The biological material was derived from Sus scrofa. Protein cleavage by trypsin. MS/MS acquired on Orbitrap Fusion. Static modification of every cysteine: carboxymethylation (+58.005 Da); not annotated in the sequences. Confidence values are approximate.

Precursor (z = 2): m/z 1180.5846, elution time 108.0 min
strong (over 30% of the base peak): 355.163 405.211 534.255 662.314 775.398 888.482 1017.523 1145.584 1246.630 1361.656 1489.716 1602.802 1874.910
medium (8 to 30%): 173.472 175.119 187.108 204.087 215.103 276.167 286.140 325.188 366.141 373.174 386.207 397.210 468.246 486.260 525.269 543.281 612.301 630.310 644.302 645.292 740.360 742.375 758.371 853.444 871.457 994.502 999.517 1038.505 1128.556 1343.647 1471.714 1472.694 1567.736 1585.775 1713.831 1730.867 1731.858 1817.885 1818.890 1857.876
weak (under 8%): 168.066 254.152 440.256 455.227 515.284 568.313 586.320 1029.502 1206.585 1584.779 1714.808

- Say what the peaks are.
  y1: 175.119
a2: 187.108
b2: 215.103
y2: 276.167
b3: 286.140
b4-H2O: 355.163
b4: 373.174
int. LGSQ: 386.207
y3: 405.211
b5-H2O: 468.246
b5: 486.260
a6: 515.284
b6-H2O: 525.269
y4: 534.255
b6: 543.281
b7-H2O: 612.301
b7: 630.310
y5-H2O: 644.302
y5-NH3: 645.292
y5: 662.314
b8-H2O: 740.360
b8: 758.371
y6: 775.398
b9-H2O: 853.444
b9: 871.457
y7: 888.482
y17(2+): 994.502
b10: 999.517
y8: 1017.523
y18-NH3(2+): 1029.502
y9-NH3: 1128.556
y9: 1145.584
y10: 1246.630
b13: 1343.647
y11: 1361.656
y12-H2O: 1471.714
b14: 1472.694
y12: 1489.716
y13-H2O: 1584.779
b15: 1585.775
y13: 1602.802
y14-NH3: 1713.831
y14: 1730.867
y14 isotope: 1731.858
y15: 1817.885
y15 isotope: 1818.890
y16-NH3: 1857.876
y16: 1874.910

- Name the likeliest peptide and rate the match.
  DVASLGSQLQDTQELLQEETR, probability 99%

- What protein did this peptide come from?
  Myosin-11 (A0A480XQF0), residues 1339 to 1359; number of other genes with the same peptide: 23.

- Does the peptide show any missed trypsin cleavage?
  It has none.